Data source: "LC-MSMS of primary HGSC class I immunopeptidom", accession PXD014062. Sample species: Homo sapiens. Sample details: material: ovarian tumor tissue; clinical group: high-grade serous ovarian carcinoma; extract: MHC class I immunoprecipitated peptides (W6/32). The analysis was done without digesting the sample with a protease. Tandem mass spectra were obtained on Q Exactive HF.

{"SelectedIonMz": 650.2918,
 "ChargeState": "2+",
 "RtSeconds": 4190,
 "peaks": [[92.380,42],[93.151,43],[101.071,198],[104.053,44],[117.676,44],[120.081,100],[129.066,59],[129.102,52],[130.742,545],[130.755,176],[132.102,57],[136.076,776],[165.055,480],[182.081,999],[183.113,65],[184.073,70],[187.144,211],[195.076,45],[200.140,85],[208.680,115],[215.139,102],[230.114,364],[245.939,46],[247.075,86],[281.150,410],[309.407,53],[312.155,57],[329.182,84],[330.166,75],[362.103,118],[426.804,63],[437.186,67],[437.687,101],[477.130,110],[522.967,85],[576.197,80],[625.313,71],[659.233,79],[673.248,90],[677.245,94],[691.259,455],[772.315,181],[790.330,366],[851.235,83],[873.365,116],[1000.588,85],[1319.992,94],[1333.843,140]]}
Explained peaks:
182.081 y_1 +Y
281.150 y_2 +V
215.139 b_2 +LT
330.166 b_3 +D
691.259 b_6 +MDD
790.330 b_7 +V
312.155 b_3-H2O
673.248 b_6-H2O
772.315 b_7-H2O
873.365 b_8-H2O
187.144 a_2
230.114 internal-TQ
247.075 internal-DM
329.182 internal-VTQ
362.103 internal-DMD
477.130 internal-DMDD
101.071 imm(Q)
104.053 imm(M)
136.076 imm(Y)
ID: LTDMDDVTQVY (confidence 99%)
PTMs: none
Calculated monoisotopic mass: 1298.5700 Da
Mass error: -0.8 ppm
Explained intensity: 61%
Bond coverage: 6 of 10
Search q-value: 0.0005
Source protein: NUAK family SNF1-like kinase 1 (NUAK1, O60285)
Order taken from the database: L1-T2, M4-D6, T8-Q9